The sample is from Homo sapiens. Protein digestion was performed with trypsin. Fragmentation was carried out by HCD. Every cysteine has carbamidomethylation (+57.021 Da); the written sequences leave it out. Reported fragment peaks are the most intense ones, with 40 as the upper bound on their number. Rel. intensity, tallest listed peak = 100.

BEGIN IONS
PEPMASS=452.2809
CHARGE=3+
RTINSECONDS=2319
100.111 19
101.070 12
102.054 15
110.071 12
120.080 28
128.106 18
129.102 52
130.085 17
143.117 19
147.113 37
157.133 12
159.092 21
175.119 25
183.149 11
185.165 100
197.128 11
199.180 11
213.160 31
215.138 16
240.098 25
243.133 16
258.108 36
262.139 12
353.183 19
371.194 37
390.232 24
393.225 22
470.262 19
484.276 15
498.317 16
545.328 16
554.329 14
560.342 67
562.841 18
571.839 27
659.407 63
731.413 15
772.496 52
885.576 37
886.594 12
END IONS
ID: VIEQLLVGLKDK
Confidence: 99%
Chemical formula: C62H111N15O18 | Theoretical neutral mass: 1353.8232 Da | Error: -1.7 ppm | Matched intensity: 74% | Bond coverage: 8 of 11 | Protein: Tubulin-specific chaperone D (TBCD, Q9BTW9) | Location: 361-372 | Protein's organism: Homo sapiens | Observed mass: 1353.821 Da | Stretches of unproven order: V1-I2, E3-Q4, G8-L9
Interpreted peaks: immonium Q 101.070, immonium E 102.054, y1-H2O+ 129.102, y1-NH3+ 130.085, y1+ 147.113, a2+ 185.165, b2+ 213.160, int. IE-CO 215.138, int. EQ-H2O 240.098, int. IE 243.133, int. EQ 258.108, y2+ 262.139, int. IEQ-H2O 353.183, int. IEQ 371.194, y3+ 390.232, b4+ 470.262, int. IEQL 484.276, y9-H2O++ 498.317, y5+ 560.342, y10-H2O++ 562.841, y10++ 571.839, y6+ 659.407, y7+ 772.496, y8+ 885.576